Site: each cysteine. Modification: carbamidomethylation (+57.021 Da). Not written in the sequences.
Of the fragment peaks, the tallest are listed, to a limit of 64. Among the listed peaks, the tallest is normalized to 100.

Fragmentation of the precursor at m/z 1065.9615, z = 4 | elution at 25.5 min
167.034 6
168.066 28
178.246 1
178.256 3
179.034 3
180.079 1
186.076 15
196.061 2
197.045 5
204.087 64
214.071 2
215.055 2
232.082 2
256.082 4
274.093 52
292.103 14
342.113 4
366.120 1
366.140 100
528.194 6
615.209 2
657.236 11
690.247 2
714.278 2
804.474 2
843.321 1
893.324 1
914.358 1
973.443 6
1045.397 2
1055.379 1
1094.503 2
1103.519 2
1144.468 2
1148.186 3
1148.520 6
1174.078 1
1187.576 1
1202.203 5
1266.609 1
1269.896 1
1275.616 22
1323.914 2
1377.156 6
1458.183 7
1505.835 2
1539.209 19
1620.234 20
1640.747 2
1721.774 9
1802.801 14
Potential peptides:
#1 LAGKPTHVN(+1913.68)VSVVMAEVDGTCY	probable, 90%
Theoretical neutral mass: 4259.8118 Da; Precursor error: +1.2 ppm; Explained intensity: 81%; Protein: Isoform 1 of Immunoglobulin heavy constant alpha 1 (IGHA1, P01876-1); Protein's organism: Homo sapiens; Neutral mass: 4259.817 Da; Residues whose order the peaks leave open: L1-V8, N9-V12, D18-T20, C21-Y22
What each peak is: 168.066: ox HexNAc-2H2O; 186.076: ox HexNAc-H2O; 204.087: ox HexNAc; 274.093: ox NeuAc-H2O; 292.103: ox NeuAc; 342.113: y2; 366.140: ox HexHexNAc; 528.194: ox Hex2HexNAc; 615.209: y5; 657.236: ox HexHexNAcNeuAc; 714.278: y6; 804.474: b8; 843.321: y7; 914.358: y8; 1045.397: y9; 1144.468: y10; 1174.078: Y0 2+; 1275.616: Y1 2+; 1377.156: Y2 2+; 1458.183: Y3 2+; 1539.209: Y4 2+; 1620.234: Y5 2+

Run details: The sample was taken from Homo sapiens. Proteins were proteolysed with trypsin. Instrument: Orbitrap Fusion Lumos; fragmentation: HCD.